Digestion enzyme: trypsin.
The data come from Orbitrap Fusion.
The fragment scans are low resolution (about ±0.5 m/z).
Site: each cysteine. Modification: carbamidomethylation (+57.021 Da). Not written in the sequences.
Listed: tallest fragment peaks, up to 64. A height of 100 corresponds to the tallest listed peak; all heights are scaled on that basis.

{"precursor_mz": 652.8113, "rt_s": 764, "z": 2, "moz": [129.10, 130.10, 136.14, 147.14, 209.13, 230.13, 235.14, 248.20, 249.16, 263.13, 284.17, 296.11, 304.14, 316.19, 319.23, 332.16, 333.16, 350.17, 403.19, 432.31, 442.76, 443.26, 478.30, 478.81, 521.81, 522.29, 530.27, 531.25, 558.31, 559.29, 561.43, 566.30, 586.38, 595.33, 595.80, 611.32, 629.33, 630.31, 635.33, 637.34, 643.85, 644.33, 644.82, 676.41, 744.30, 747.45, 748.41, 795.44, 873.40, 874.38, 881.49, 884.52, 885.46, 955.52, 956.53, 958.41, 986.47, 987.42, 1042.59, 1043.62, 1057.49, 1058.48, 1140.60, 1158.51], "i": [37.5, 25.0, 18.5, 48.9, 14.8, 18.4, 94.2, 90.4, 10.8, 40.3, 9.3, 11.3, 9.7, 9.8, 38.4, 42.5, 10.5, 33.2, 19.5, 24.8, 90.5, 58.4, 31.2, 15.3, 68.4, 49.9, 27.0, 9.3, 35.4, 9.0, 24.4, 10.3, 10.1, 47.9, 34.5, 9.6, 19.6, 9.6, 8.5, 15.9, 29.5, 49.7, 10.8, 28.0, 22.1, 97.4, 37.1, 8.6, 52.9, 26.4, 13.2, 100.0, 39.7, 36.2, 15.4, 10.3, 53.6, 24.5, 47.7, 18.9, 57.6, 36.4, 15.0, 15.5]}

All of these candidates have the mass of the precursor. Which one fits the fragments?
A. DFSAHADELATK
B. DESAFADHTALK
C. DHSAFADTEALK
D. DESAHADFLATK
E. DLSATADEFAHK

(A)
Count of matched b and y ions: 23 for A, 8 for B, 9 for C, 13 for D and 6 for E.

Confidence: 0.99
Annotated peaks:
- y1-H2O, 129.10
- y1, 147.14
- y2-H2O, 230.13
- a2, 235.14
- y2, 248.20
- b2, 263.13
- y3, 319.23
- b3-H2O, 332.16
- b3, 350.17
- b4-H2O, 403.19
- y4, 432.31
- y8^2, 442.76
- y9^2, 478.30
- y10^2, 521.81
- a5, 530.27
- b5, 558.31
- b5 iso1, 559.29
- y5, 561.43
- y11-H2O^2, 586.38
- y11^2, 595.33
- b6-H2O, 611.32
- b6, 629.33
- b6 iso1, 630.31
- precursor-H2O^2, 643.85
- y6, 676.41
- b7, 744.30
- y7, 747.45
- y7 iso1, 748.41
- b8, 873.40
- b8 iso1, 874.38
- y8, 884.52
- y8 iso1, 885.46
- y9, 955.52
- y9 iso1, 956.53
- b9, 986.47
- b9 iso1, 987.42
- y10, 1042.59
- y10 iso1, 1043.62
- b10, 1057.49
- b10 iso1, 1058.48
- b11-H2O, 1140.60
- b11, 1158.51